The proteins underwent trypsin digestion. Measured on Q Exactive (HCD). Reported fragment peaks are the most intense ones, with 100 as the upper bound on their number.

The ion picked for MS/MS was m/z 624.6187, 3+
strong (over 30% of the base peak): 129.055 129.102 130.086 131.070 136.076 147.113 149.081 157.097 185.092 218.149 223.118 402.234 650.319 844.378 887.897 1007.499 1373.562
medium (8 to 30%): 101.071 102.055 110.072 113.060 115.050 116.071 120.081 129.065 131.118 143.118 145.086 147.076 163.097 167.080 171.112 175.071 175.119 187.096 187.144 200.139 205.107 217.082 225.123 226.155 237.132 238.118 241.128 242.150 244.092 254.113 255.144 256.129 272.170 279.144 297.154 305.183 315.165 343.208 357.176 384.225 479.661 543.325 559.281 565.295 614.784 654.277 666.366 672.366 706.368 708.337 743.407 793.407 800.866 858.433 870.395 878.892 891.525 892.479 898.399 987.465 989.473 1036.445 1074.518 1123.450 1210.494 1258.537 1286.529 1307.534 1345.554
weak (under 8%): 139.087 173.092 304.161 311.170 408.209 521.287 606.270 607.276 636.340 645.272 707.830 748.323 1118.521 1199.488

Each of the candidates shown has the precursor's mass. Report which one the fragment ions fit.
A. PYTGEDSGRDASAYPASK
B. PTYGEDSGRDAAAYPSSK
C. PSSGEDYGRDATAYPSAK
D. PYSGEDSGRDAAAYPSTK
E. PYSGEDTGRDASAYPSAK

Final answer: C, PSSGEDYGRDATAYPSAK. For the b and y ions, the match counts are 8 for A, 2 for B, 14 for C, 2 for D and 9 for E.

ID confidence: 99%
Interpreted peaks: 102.055 E immonium, 129.102 y1-18, 130.086 y1-17, 136.076 Y immonium, 147.113 y1, 157.097 a2, 167.080 b2-18, 185.092 b2, 200.139 y2-18, 218.149 y2, 238.118 int(PSA-18), 254.113 b3-18, 256.129 int(PSA), 305.183 y3, 384.225 y4-18, 402.234 y4, 565.295 y5, 636.340 y6, 645.272 b13-18^2, 650.319 y12^2, 654.277 b13^2, 707.830 y13^2, 708.337 y13^2+i, 800.866 y15^2, 844.378 y16^2, 878.892 y17-18^2, 887.897 y17^2, 1307.534 b13